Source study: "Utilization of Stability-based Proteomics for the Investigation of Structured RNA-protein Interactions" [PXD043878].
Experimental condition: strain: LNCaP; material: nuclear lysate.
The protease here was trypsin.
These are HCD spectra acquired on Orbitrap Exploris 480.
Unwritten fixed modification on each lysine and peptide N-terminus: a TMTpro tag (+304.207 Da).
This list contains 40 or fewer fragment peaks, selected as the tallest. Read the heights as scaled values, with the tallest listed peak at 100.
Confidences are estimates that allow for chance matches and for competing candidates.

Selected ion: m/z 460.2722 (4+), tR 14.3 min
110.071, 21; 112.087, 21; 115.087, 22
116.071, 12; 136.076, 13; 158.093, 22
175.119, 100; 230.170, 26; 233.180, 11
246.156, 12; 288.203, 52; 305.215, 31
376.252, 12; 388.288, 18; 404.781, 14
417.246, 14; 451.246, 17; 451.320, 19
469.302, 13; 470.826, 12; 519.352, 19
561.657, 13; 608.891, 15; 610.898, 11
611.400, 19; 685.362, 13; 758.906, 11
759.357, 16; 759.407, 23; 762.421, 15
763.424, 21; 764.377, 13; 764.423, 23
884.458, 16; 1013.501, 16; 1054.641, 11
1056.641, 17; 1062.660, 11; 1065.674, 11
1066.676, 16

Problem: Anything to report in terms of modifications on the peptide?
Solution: No modification to report.

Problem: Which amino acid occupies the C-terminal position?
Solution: Arginine, symbol R.

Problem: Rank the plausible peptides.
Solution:
1. AKEAQERELR	0.99

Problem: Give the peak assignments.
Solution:
y1	175.119
y2	288.203
intact tag	305.215
y1-NH3	158.093
imm. R-NH3	112.087
y7²⁺	451.246
y7-NH3	884.458
y8-NH3	1013.501
b2²⁺	404.781
y3	417.246
y5-NH3	685.362
b3²⁺	469.302
b1	376.252

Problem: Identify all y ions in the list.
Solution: y1, y2, y3 and y7.

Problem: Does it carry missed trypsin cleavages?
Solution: Count: 2. Location: after K2 and R7.